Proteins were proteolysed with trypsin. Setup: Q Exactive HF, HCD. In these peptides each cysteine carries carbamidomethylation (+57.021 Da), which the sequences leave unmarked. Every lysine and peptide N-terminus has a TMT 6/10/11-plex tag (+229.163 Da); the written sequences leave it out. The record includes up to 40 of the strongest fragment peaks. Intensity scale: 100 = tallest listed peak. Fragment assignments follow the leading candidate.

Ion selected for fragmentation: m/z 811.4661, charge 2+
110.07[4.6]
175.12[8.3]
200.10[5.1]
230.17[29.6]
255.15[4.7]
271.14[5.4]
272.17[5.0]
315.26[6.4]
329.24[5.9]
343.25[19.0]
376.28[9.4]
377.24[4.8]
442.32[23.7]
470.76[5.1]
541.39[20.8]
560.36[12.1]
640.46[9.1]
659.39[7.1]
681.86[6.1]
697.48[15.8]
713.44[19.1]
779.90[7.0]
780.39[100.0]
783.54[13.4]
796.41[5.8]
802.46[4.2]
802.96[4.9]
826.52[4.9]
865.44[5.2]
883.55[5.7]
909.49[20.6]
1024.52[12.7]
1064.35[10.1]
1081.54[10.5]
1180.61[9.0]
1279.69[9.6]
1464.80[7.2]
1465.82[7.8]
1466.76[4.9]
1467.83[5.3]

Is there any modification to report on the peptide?
Negative.

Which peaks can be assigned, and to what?
175.12: y1+, 272.17: y2+, 796.41: y8+, 909.49: y9+, 1024.52: y10+, 1081.54: y11+, 1180.61: y12+, 1279.69: y13+, 343.25: b1+, 442.32: b2+, 541.39: b3+, 713.44: b5+, 826.52: b6+, 883.55: b7+, 255.15: y2-NH3+, 315.26: a1+, 802.46: precursor-H2O++, 802.96: precursor-NH3++, 230.17: cleaved tag

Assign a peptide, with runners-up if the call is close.
LVVGDLGPGGQQPR
Est. probability: 0.99
Competing matches: none found